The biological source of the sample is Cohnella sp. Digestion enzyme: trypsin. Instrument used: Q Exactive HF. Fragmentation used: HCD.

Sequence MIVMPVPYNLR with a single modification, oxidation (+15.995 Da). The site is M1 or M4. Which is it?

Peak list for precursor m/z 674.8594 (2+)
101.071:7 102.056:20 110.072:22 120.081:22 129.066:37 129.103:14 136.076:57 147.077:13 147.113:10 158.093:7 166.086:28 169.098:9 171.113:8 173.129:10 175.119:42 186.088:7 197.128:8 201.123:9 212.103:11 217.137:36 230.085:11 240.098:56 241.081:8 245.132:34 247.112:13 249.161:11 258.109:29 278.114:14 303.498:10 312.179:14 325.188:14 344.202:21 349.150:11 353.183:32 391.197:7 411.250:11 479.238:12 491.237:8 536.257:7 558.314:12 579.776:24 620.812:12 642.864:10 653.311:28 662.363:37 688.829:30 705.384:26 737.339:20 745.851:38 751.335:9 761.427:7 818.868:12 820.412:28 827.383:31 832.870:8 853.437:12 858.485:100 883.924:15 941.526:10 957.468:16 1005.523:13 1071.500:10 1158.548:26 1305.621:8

Evidence: b2 at 245.132, b3 at 344.202 and y8 at 1005.523. Fits M4. Does not fit M1. The peptide is MIVM(ox)PVPYNLR; the site is M4.

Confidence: 99%
Fragment ions: y1 +R 175.119, y5 662.363, y6 +V 761.427, y7 +P 858.485, y8 +M(ox) 1005.523, b2 +MI 245.132, b3 +V 344.202, b4 +M(ox) 491.237, y1-NH3 158.093, y8-CH4SO 941.526, a2 217.137, precursor-CH4SO(2+) 642.864, int. YNL 391.197, immonium Y 136.076